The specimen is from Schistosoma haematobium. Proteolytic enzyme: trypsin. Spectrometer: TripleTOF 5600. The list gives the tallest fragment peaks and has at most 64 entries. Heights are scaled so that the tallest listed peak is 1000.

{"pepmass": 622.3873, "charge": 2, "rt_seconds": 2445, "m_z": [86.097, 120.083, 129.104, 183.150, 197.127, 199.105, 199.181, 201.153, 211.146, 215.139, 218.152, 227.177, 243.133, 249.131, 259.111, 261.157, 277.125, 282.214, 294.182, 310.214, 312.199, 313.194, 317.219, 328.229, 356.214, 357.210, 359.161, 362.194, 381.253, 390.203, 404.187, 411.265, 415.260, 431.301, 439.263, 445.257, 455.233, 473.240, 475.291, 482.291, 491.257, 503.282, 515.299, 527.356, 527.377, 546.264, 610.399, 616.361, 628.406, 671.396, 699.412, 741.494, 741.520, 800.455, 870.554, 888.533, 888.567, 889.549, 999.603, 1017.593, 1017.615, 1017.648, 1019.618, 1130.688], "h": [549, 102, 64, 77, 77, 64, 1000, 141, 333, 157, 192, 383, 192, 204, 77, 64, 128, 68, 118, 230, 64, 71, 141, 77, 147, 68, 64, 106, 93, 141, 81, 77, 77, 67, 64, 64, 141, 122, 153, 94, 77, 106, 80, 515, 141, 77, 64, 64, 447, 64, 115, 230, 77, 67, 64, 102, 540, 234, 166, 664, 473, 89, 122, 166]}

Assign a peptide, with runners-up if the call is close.
IIEFLTPLVAK (very high, 99%)

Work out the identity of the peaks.
86.097	imm(L/I)
120.083	imm(F)
129.104	y1-H2O
183.150	int PL-CO
199.181	a2
211.146	int PL
215.139	int LT
218.152	y2
227.177	b2
243.133	int IE
310.214	int PLV
317.219	y3
328.229	a3
356.214	b3
381.253	int PLVA
390.203	int IEF
411.265	int TPLV
475.291	a4
503.282	b4
527.356	y5
610.399	y6-H2O
616.361	b5
628.406	y6
699.412	b6-H2O
741.494	y7
870.554	y8-H2O
888.567	y8
999.603	y9-H2O
1017.593	y9
1130.688	y10